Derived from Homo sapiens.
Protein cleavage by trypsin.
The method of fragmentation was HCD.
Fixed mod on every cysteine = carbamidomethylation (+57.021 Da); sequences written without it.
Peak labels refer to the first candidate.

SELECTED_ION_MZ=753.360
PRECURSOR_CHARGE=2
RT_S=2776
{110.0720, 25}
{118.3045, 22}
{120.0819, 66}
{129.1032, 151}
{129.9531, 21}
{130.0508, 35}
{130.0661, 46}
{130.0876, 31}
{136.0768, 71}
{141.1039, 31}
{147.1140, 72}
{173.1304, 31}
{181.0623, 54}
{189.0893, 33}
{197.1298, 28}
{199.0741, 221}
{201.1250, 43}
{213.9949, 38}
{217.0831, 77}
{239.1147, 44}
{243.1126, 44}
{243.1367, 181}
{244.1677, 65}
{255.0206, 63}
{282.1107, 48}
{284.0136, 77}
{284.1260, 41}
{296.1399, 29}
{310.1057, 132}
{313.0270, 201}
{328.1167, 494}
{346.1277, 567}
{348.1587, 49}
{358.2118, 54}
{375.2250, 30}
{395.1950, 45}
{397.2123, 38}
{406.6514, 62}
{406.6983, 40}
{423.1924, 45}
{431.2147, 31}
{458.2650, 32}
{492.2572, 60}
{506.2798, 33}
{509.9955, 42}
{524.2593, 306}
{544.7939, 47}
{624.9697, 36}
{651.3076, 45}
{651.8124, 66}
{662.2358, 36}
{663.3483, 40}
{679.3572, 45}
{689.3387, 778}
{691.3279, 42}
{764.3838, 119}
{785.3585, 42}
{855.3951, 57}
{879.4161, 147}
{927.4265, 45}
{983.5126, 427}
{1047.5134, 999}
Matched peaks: {"y1+ +K": 147.1140, "y3+ +VE": 375.2250, "y5+ +EM(ox)": 651.3076, "y6+ +L": 764.3838, "y7+ +D": 879.4161, "y9+ +PA": 1047.5134, "y9++": 524.2593, "b2+ +ES": 217.0831, "b3+ +E": 346.1277, "y1-H2O+": 129.1032, "y1-NH3+": 130.0876, "y4-CH4SO+": 458.2650, "y7-H2O++": 431.2147, "y9-CH4SO+": 983.5126, "y9-CH4SO++": 492.2572, "b2-H2O+": 199.0741, "b3-H2O+": 328.1167, "a2+": 189.0893, "EL internal": 243.1367, "PAD internal": 284.1260, "LPAD internal": 397.2123}
Peptide matches:
1) ESELPADLEM(ox)VEK, probability 99%
Modifications: oxidation on M10; Molecular formula: C63H104N14O26S; Backbone bonds with an ion: 8 of 12; Source protein: E3 ubiquitin-protein ligase UBR2 (UBR2, Q8IWV8); Protein's organism: Homo sapiens; Observed mass: 1504.705 Da